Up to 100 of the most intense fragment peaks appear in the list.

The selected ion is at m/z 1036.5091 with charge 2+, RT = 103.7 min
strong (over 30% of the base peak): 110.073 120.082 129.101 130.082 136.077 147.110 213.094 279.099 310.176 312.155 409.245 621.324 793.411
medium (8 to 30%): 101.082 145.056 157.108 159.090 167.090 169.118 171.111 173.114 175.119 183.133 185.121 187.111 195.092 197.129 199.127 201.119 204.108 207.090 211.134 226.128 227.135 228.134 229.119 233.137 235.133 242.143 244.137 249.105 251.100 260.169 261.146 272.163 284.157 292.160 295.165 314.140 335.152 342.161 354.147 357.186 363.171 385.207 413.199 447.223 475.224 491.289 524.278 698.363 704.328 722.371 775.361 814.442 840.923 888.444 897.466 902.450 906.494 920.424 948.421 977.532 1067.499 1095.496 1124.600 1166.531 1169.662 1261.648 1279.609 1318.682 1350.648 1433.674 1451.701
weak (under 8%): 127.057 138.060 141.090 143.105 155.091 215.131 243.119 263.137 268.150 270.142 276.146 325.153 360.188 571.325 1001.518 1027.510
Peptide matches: {"YDIGTGFGHFAIATPDVYK": 0.99}
Modified residues: none | Monoisotopic mass: 2071.0051 Da | Precursor mass error: -0.7 ppm | Share of listed intensity explained: 49% | Bonds covered: 12 of 18 | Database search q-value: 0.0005
Identified fragments:
  110.07 immonium H
  120.08 immonium F
  129.10 y1-H2O+
  136.08 immonium Y
  171.11 internal IG
  229.12 internal DI
  251.10 a2+
  263.14 internal VY
  272.16 internal IGT
  279.10 b2+
  310.18 y2+
  312.16 internal PDV
  409.25 y3+
  621.32 y5+
  722.37 y6+
  793.41 y7+
  840.92 y16++
  897.47 y17++
  906.49 y8+
  920.42 a9+
  948.42 b9+
  977.53 y9+
  1027.51 parent-H2O++
  1067.50 a10+
  1095.50 b10+
  1124.60 y10+
  1166.53 b11+
  1261.65 y11+
  1279.61 b12+
  1318.68 y12+
  1350.65 b13+
  1433.67 b14-H2O+
  1451.70 b14+

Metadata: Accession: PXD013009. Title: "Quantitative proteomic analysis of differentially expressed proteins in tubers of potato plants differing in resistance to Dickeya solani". Taxonomy: Solanum tuberosum. Conditions of this sample: material: tuber tissue. Enzyme: trypsin. Mass spectrometer: Q Exactive.